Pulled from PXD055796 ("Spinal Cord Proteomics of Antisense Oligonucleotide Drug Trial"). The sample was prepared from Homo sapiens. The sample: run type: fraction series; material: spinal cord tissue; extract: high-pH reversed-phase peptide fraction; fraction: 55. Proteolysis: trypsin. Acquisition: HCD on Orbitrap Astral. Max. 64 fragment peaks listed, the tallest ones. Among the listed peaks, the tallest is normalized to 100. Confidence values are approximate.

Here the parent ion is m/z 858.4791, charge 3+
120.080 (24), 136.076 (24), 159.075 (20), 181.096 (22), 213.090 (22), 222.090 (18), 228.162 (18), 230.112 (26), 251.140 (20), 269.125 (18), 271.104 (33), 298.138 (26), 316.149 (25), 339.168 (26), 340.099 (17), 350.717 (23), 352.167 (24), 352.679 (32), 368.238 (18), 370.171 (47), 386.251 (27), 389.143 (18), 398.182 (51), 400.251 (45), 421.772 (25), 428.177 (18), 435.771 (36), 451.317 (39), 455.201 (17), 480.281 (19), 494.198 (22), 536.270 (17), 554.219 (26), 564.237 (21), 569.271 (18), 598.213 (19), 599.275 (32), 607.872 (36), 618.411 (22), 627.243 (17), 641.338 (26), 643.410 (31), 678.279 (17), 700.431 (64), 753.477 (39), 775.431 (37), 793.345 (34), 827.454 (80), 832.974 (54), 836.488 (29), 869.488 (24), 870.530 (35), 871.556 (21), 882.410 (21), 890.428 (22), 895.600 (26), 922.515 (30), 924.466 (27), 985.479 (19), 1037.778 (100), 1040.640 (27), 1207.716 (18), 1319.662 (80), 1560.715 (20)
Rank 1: (+304.21)-QPIGVAAVITPWNFPSAMITR 0.90
Modified residues: a TMTpro tag on the N-terminus
Formula: C113[13C]7H190N28[15N]2O30S
Theoretical neutral mass: 2572.4160 Da
Share of listed intensity explained: 14%
Organism: Homo sapiens
Observed mass: 2572.415 Da
Stretches of unproven order: Q1-I3, V5-A6, A7-V8, I9-T10, P11-R21
Labelled peaks:
120.08  immonium F
643.41  b3
700.43  b4
870.53  b6
1040.64  b8
1319.66  y11